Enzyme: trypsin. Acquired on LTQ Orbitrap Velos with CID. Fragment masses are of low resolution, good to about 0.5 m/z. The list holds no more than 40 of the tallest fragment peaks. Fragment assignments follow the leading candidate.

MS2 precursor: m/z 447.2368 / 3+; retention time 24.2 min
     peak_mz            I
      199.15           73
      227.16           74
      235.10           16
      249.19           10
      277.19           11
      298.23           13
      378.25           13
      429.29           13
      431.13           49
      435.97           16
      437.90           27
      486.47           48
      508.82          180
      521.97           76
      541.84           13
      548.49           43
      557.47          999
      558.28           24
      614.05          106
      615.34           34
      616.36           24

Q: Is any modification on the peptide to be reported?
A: No reportable modification.

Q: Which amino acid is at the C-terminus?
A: Arginine, R.

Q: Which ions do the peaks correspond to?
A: {"486.47": "y(9)++", "521.97": "y(10)++ +A", "557.47": "y(11)++ +A", "614.05": "y(12)++ +L", "227.16": "b(2) +IL", "548.49": "y(11)-H2O++", "199.15": "a(2)"}

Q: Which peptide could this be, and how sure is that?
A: ILAATDGSEHGLR
Chance of being right: 99%
Other candidates: none found

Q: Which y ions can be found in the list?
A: y9, y10, y11 and y12.

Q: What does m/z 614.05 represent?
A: What appears at m/z 614.05 is y(12)++, namely the last 12 residues (LAATDGSEHGLR), charge 2+.